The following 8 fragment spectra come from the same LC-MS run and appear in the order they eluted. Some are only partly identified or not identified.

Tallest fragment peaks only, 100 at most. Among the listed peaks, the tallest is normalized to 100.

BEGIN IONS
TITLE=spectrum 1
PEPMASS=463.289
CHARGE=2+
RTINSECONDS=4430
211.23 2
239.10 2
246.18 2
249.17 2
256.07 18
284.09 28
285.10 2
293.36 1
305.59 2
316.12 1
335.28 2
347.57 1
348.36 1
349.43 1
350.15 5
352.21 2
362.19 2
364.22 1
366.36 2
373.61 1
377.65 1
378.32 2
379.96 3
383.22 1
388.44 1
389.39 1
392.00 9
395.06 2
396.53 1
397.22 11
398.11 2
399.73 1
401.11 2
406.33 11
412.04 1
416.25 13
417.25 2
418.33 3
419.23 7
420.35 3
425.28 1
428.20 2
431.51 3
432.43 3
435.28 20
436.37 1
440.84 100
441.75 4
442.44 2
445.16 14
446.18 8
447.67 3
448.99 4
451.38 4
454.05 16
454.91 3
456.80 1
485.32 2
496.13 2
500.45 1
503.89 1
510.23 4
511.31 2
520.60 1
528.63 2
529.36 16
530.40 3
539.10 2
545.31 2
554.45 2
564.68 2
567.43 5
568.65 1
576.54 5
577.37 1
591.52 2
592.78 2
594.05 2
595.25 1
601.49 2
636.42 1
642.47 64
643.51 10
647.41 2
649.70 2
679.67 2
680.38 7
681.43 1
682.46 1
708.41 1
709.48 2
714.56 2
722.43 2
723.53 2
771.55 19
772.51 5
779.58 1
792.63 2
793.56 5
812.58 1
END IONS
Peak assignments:
246.18 y2
256.07 a2
284.09 b2
397.22 b3
398.11 b3 M+1
416.25 y4
417.25 y4 M+1
454.05 precursor-H2O^2
510.23 b4
511.31 b4 M+1
529.36 y5
530.40 y5 M+1
567.43 b5
642.47 y6
643.51 y6 M+1
680.38 b6
681.43 b6 M+1
771.55 y7
772.51 y7 M+1
Top candidate: [Carbamidomethyl]-PEIIGIVK [highly likely, 85%] / anything else [less likely, 15%]

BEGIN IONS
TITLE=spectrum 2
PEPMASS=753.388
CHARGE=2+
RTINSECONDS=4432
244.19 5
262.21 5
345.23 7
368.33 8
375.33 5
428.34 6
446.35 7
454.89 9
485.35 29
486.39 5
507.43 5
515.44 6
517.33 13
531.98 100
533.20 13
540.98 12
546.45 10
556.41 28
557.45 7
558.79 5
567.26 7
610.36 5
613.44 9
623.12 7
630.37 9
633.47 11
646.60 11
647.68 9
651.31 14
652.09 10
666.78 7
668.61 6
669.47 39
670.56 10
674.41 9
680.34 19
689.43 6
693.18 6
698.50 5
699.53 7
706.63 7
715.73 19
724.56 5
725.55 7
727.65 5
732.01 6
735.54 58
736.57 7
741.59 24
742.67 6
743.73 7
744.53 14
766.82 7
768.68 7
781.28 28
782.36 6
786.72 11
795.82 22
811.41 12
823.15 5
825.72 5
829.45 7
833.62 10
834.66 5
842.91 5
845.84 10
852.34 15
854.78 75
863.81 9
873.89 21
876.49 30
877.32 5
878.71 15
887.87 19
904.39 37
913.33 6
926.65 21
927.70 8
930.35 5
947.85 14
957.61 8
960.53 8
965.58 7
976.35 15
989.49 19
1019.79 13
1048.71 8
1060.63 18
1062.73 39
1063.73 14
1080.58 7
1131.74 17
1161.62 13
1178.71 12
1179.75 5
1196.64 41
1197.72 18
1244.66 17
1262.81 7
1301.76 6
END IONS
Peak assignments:
262.21 b2
345.23 y3
375.33 b3
428.34 b4-H2O
446.35 b4
517.33 b5
546.45 y6
630.37 b6
633.47 y7
876.49 y9
877.32 y9 M+1
960.53 b9
989.49 y10
1060.63 y11
1131.74 y12
1161.62 b12
1244.66 y13 or b13-H2O
1262.81 b13
Top candidate: [Carbamidomethyl]-GFIAALDQSGGSTPK [less likely, 25%] / anything else [more likely than not, 75%]

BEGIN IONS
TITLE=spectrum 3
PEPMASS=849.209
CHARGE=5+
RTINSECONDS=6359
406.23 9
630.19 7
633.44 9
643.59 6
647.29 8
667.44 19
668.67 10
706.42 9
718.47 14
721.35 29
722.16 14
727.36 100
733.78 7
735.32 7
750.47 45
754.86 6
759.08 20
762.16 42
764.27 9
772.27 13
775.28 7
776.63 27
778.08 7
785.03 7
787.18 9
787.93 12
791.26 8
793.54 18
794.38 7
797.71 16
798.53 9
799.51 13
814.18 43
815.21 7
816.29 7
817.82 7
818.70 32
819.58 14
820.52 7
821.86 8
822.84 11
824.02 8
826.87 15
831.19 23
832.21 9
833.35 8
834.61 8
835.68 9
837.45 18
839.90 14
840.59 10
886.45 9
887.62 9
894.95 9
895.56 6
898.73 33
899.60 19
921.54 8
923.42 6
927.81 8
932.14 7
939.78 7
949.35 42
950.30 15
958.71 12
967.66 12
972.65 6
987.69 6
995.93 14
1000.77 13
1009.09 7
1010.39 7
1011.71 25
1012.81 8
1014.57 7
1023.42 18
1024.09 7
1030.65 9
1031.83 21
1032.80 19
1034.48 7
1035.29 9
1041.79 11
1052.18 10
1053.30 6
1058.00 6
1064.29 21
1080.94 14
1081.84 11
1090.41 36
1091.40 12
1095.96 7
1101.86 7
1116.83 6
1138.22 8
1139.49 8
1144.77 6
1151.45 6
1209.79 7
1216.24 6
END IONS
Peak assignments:
727.36 y20^3
762.16 y14^2
814.18 y22^3
818.70 y15^2
898.73 y16^2
949.35 y17^2 or b17-H2O^2
958.71 b17^2
1034.48 b9-H2O
1041.79 y19^2
1090.41 y20^2
1139.49 b10
Top candidate: ELFEEYGAISAPIHDENFPGQTC[Carbamidomethyl]ISVNEEVAHGIPSKR isolated at M+1 [less likely, 35%] / ELFEEYGAISAPIHDEN[Deamidated]FPGQTC[Carbamidomethyl]ISVNEEVAHGIPSKR [less likely, 20%] / ELFEEYGAISAPIHDENFPGQ[Deamidated]TC[Carbamidomethyl]ISVNEEVAHGIPSKR [less likely, 15%] / ELFEEYGAISAPIHDENFPGQTC[Carbamidomethyl]ISVN[Deamidated]EEVAHGIPSKR [less likely, 10%] / anything else [less likely, 20%]

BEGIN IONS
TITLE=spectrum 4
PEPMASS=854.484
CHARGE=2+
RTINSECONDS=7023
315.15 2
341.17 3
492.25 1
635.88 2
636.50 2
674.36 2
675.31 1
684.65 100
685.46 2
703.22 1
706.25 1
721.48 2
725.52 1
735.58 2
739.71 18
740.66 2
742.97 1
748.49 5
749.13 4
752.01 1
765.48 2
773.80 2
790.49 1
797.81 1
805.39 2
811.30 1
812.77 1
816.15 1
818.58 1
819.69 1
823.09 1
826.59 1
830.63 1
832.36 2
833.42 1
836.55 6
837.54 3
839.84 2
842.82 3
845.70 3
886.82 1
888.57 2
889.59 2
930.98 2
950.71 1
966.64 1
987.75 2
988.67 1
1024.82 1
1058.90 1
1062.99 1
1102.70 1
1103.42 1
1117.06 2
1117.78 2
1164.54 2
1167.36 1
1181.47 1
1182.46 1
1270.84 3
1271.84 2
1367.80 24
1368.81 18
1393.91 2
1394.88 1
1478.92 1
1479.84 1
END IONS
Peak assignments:
341.17 b3
635.88 y12^2
684.65 y13^2
739.71 y14-H2O^2
748.49 y14^2
773.80 y7
845.70 precursor-H2O^2
987.75 y9
988.67 y9 M+1
1270.84 y12
1271.84 y12 M+1
1367.80 y13
1368.81 y13 M+1
Top candidate: VIQPPADVDVFLVAPK [almost certain, 99%]

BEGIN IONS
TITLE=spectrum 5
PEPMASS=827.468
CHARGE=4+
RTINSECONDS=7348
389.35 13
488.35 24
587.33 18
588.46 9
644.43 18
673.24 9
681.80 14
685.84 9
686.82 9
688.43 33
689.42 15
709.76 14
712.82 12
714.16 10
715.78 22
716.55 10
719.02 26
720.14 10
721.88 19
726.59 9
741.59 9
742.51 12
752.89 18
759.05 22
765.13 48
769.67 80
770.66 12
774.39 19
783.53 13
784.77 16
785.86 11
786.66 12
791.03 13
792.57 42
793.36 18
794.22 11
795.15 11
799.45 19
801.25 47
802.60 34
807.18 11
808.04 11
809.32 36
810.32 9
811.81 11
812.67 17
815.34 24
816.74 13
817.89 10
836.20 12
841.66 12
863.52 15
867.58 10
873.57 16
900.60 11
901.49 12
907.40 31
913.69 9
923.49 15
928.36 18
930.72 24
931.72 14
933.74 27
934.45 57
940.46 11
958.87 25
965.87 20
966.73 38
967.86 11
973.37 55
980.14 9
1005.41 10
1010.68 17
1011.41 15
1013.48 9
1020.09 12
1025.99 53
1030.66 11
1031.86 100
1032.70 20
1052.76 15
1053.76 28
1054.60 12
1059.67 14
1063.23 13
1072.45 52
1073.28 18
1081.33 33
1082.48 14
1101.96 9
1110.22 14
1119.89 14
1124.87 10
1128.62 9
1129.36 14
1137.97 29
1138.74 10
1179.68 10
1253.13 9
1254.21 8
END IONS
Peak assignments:
389.35 y3
488.35 y4
587.33 y5
588.46 y5 M+1
688.43 y6
689.42 y6 M+1
792.57 b24^3
873.57 b17^2 or b26^3
930.72 y8
931.72 y8 M+1
958.87 b19^2
1031.86 y9 or y30^3
1081.33 b22^2
Top candidate: VIPEIDGKLDGGAQRVPVATGSLTELTVVLEK isolated at M+2 [highly likely, 95%]

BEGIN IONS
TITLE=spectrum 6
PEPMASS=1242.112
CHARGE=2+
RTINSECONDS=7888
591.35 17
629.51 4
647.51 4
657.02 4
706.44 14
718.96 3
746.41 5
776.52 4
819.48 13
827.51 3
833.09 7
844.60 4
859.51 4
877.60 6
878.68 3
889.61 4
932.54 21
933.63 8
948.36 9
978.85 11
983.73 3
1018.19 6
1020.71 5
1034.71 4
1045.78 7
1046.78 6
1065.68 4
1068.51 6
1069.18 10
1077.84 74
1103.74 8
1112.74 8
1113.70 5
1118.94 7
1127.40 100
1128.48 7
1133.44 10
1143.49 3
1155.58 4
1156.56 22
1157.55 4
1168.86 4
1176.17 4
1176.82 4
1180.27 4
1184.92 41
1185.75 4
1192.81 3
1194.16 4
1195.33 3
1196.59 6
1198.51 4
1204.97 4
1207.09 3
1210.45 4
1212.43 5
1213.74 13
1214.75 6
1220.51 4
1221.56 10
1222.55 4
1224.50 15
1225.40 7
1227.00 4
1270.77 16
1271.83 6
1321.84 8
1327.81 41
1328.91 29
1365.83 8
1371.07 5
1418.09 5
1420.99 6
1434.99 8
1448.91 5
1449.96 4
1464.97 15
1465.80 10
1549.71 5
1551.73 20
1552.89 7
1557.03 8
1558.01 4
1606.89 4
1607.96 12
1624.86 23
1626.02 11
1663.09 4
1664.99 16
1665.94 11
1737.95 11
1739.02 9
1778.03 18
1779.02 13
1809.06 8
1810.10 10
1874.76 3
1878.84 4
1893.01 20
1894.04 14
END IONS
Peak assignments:
591.35 y5
706.44 y6
746.41 b7
819.48 y7
859.51 b8
932.54 y8
933.63 y8 M+1
978.85 y17^2
1045.78 y9
1046.78 y9 M+1
1077.84 y19^2
1127.40 y20^2
1156.56 b10
1157.55 b10 M+1
1184.92 y21^2
1196.59 b11-NH3
1213.74 b11
1214.75 b11 M+1
1270.77 y11
1271.83 y11 M+1
1327.81 y12
1328.91 y12 M+1
1464.97 y13
1465.80 y13 M+1
1551.73 b14
1552.89 b14 M+1
1606.89 y14-H2O
1624.86 y14
1626.02 y14 M+1
1664.99 b15
1665.94 b15 M+1
1737.95 y15
1739.02 y15 M+1
1778.03 b16
1779.02 b16 M+1
1809.06 y16
1810.10 y16 M+1
1893.01 b17
1894.04 b17 M+1
Top candidate: N[Deamidated]DVPTFAIC[Carbamidomethyl]HGPQILIDTDDLK [highly likely, 85%] / anything else [less likely, 15%]

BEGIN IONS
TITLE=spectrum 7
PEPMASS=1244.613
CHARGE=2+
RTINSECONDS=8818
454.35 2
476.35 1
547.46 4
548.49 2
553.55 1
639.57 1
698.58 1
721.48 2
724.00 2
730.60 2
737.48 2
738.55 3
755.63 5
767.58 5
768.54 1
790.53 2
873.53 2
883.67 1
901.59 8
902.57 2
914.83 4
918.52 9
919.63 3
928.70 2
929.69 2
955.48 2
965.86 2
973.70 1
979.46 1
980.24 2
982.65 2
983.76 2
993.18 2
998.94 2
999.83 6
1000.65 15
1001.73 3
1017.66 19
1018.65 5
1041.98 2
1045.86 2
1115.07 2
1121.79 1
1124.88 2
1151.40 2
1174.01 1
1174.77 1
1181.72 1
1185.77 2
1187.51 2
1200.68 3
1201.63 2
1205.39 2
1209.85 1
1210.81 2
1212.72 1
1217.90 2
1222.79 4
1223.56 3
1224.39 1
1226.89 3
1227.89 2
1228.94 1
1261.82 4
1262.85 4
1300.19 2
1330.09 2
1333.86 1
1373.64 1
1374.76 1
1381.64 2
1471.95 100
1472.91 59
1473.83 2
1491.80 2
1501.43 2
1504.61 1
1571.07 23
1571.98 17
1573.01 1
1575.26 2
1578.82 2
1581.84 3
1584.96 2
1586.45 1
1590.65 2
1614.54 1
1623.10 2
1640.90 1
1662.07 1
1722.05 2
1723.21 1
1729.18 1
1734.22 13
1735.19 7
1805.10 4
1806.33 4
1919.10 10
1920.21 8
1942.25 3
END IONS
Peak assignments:
547.46 y5
738.55 b8-NH3
755.63 b8
767.58 y7
768.54 y7 M+1
901.59 b9-NH3
902.57 b9-NH3 M+1
914.83 y8
918.52 b9
919.63 b9 M+1
999.83 b10-H2O
1000.65 b10-NH3
1001.73 b10-NH3 M+1
1017.66 b10
1018.65 b10 M+1
1045.86 y9
1261.82 y11
1262.85 y11 M+1
1471.95 y13
1472.91 y13 M+1
1571.07 y14
1571.98 y14 M+1
1722.05 b16
1723.21 b16 M+1
1734.22 y15
1735.19 y15 M+1
1805.10 y16
1919.10 y17
1920.21 y17 M+1
1942.25 b18
Top candidate: GN[Deamidated]AQVVNAYVPLSEMFGYATSLR [about even, 60%] / GNAQ[Deamidated]VVNAYVPLSEMFGYATSLR [less likely, 30%] / GNAQVVN[Deamidated]AYVPLSEMFGYATSLR [less likely, 5%]
Same sequence; the site is what is uncertain.

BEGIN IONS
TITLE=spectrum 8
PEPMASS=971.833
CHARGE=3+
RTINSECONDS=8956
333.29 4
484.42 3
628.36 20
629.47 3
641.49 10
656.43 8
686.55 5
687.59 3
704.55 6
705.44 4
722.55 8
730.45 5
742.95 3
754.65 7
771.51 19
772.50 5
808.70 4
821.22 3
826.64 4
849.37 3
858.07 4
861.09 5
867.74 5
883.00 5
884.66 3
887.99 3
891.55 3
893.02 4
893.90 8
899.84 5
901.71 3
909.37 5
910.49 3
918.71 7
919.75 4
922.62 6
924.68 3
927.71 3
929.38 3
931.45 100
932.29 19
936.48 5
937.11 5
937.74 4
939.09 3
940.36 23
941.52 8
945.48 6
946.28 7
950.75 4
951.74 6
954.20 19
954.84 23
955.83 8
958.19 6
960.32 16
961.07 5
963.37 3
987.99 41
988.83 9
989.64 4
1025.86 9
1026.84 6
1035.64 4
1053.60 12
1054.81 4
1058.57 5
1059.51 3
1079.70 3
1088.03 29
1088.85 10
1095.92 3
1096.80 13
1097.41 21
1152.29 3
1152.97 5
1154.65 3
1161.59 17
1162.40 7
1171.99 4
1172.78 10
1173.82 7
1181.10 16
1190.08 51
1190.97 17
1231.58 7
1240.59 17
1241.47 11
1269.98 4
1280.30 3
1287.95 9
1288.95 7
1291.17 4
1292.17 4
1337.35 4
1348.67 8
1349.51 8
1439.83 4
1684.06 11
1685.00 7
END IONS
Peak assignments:
931.45 y16^2
940.36 b8
941.52 b8 M+1
987.99 y17^2
1053.60 b9
1088.03 y18-NH3^2 or y18-H2O^2
1096.80 y18^2
1161.59 y19^2
1181.10 y20-NH3^2 or y20-H2O^2
1190.08 y20^2
1240.59 y21^2
1348.67 y23^2
Top candidate: AFDTTGEW[Dioxidation]LPQETLDTIKEYLIAVK [about even, 40%] / anything else [about even, 60%]

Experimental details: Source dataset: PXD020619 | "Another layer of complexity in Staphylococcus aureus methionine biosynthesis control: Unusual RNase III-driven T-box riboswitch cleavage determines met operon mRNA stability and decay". Taxon: Staphylococcus aureus subsp. aureus str. Newman. Sample conditions: strain: Newman; material: cells; medium: chemically defined medium without methionine; treatment: methionine addition after methionine deprivation; dose: 10 mM methionine; time: 60 min after methionine addition; method: Orbitrap Elite, label-free. Digestion of the proteins employed trypsin. How were the ions fragmented? By CID. The fragment scans are low resolution (about ±0.5 m/z).